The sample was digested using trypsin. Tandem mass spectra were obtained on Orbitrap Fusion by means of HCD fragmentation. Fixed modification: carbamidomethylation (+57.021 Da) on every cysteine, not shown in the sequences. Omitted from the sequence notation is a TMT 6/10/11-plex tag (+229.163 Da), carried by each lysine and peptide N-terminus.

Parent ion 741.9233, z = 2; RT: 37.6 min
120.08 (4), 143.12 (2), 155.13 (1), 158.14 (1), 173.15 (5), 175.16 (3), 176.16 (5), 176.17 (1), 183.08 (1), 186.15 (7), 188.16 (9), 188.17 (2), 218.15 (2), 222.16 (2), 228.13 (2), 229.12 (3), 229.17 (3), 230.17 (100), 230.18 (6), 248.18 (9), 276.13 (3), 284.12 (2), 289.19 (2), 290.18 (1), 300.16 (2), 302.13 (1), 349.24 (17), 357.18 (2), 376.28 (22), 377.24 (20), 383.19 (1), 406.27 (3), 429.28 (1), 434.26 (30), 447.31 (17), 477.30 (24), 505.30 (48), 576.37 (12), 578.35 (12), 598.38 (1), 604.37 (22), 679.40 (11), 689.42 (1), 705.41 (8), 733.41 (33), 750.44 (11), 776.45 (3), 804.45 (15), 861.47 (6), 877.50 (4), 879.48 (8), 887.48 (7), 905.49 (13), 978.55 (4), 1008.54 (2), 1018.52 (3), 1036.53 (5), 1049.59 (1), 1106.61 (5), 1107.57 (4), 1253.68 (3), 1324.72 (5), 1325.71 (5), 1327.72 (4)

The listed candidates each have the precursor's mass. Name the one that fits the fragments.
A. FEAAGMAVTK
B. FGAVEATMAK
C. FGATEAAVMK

The answer is B.

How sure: secure, 99%
Marked peaks: F immonium (120.08) | GAV internal (228.13) | VE internal (229.12) | whole tag (230.17) | EAT-H2O internal (284.12) | AVE internal (300.16) | EAT internal (302.13) | a1+ (349.24) | GAVE internal (357.18) | y1+ (376.28) | b1+ (377.24) | a2+ (406.27) | b2+ (434.26) | y2+ (447.31) | a3+ (477.30) | b3+ (505.30) | a4+ (576.37) | y3+ (578.35) | b4+ (604.37) | y4+ (679.40) | a5+ (705.41) | b5+ (733.41) | y5+ (750.44) | a6+ (776.45) | b6+ (804.45) | y6-H2O+ (861.47) | a7+ (877.50) | y6+ (879.48) | b7-H2O+ (887.48) | b7+ (905.49) | y7+ (978.55) | a8+ (1008.54) | b8-H2O+ (1018.52) | b8+ (1036.53) | y8+ (1049.59) | y9+ (1106.61) | b9+ (1107.57)